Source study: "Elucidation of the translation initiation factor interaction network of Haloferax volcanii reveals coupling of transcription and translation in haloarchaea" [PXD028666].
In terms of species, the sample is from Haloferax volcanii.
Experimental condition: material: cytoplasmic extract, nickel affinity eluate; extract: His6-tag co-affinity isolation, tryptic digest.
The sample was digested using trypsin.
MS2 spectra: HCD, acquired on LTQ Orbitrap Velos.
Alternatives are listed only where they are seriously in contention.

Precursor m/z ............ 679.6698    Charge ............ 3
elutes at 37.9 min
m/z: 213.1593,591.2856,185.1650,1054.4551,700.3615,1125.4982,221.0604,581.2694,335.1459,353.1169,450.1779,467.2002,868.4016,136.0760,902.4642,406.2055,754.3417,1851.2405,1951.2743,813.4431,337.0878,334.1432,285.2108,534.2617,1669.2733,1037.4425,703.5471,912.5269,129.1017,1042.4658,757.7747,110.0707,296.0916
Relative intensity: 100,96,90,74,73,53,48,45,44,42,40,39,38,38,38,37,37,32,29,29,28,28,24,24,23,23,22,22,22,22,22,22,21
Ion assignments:
213.1593  internal VL
591.2856  y_6
185.1650  internal VL-28
1054.4551  y_10
700.3615  b_8
1125.4982  y_11
868.4016  y_8
136.0760  imm. Y
406.2055  y_4
754.3417  y_7
813.4431  b_9
534.2617  y_5
1037.4425  y_10-17
912.5269  b_10
Putative peptide: AKEAGSGVLVAGENYGQGSSR (prob. 0.90)
Calculated monoisotopic mass: 2035.9923 Da | Precursor mass error: -2.3 ppm | Share of listed intensity explained: 55% | Bonds covered: 9 of 20 | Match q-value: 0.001 | Precursor neutral mass: 2035.988 Da | Order taken from the database: A1-V8, G12-E13, G18-R21